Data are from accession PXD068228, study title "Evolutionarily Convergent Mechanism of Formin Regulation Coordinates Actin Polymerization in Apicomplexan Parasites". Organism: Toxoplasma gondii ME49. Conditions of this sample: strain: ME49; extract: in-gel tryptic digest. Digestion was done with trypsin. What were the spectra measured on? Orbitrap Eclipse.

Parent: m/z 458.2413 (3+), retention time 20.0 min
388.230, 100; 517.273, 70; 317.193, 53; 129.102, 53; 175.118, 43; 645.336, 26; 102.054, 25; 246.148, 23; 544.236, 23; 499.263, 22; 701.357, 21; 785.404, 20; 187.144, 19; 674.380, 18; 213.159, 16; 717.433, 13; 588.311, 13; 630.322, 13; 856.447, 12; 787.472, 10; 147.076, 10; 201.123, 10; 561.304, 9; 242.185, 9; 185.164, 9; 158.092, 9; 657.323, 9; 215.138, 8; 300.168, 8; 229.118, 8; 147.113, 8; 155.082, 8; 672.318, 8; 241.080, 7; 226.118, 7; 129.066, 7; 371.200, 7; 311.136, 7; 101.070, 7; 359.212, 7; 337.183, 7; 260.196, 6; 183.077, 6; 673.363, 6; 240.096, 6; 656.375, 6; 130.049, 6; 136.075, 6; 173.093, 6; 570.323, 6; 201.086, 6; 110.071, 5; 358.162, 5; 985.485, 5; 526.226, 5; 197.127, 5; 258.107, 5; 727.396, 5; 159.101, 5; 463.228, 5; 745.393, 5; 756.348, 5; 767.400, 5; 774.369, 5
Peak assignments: 175.118 y1, 317.193 y3, 159.101 y3++, 388.230 y4, 517.273 y5, 588.311 y6, 645.336 y7, 774.369 y8, 630.322 y12++, 242.185 b2, 300.168 b5++, 785.404 b7, 856.447 b8, 985.485 b9, 158.092 y1-NH3, 371.200 y4-NH3, 499.263 y5-H2O, 767.400 b7-H2O, 101.070 int(GA-CO), 129.066 int(GA), 173.093 int(AE-CO), 183.077 int(AE-H2O), 201.086 int(AE), 201.123 int(VE-CO), 229.118 int(VE), 240.096 int(EGA-H2O), 258.107 int(EGA), 358.162 int(VEE), 102.054 imm. E
Interpretation: IKVEEEGAEAAAR, probability 99%
PTMs: none
Mass error: +1.9 ppm
Matched intensity: 58%
Bonds covered: 9 of 12
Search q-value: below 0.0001
Protein: Signal recognition particle subunit SRP72 (TGME49_275802, S8GJ89)
Location: 77-89
Residues the ladder does not order: V3-E5